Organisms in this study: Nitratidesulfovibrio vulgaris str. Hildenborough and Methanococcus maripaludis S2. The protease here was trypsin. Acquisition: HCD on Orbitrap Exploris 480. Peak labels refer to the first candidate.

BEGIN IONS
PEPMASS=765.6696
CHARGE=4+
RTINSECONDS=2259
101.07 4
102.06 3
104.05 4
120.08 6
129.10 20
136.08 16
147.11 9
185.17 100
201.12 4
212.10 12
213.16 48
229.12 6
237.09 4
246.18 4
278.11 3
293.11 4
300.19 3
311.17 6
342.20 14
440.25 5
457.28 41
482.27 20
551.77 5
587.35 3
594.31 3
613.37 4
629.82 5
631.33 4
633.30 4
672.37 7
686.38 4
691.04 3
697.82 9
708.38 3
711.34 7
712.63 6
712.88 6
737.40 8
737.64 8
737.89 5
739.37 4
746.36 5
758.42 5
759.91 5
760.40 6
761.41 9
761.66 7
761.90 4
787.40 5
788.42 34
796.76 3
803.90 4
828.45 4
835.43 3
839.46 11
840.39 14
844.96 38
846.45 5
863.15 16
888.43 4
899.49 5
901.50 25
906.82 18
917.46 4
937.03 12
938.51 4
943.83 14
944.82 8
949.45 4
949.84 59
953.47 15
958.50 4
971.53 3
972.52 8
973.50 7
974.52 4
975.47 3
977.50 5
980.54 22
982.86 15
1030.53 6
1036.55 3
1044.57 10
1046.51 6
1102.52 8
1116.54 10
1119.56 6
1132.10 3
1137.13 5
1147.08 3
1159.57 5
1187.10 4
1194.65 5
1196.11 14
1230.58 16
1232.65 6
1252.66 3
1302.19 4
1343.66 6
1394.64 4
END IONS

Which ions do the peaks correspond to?
147.11 → y1
246.18 → y2
457.28 → y4
613.37 → y6
759.91 → y13++
788.42 → y14++
844.96 → y15++
901.50 → y16++
937.03 → y17++
980.54 → y18++
1044.57 → y19++
1137.13 → y21++
758.42 → y21+++
1194.65 → y22++
796.76 → y22+++
839.46 → y23+++
863.15 → y24+++
906.82 → y25+++
949.84 → y26+++
712.63 → y26++++
982.86 → y27+++
737.40 → y27++++
213.16 → b2
342.20 → b3
672.37 → b6
787.40 → b7
972.52 → b9
594.31 → b11++
629.82 → b12++
686.38 → b13++
828.45 → b16++
1252.66 → b23++
835.43 → b23+++
1302.19 → b24++
129.10 → y1-H2O
440.25 → y4-NH3
971.53 → y18-H2O++
185.17 → a2
761.41 → prec-NH3++++
201.12 → internal VE-CO
212.10 → internal PN
229.12 → internal VE
311.17 → internal VPN
101.07 → imm(Q)
102.06 → imm(E)
104.05 → imm(M)
136.08 → imm(Y)
712.88 → y26++++ 13C
737.64 → y27++++ 13C
761.66 → prec-NH3++++ 13C

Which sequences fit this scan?
IVEMAKDGKQSAIIGNILRDMYGVPNVK (confidence 0.99)
Probably co-isolated: IVSMGNKIDVQEYELLNYLENDPHTK (4+, m/z 766.39): b3 300.19, y4 482.27, y6 711.34, y7 840.39, y8 953.47, b9 958.50, y9 1116.54, y10 1230.58, y11 1343.66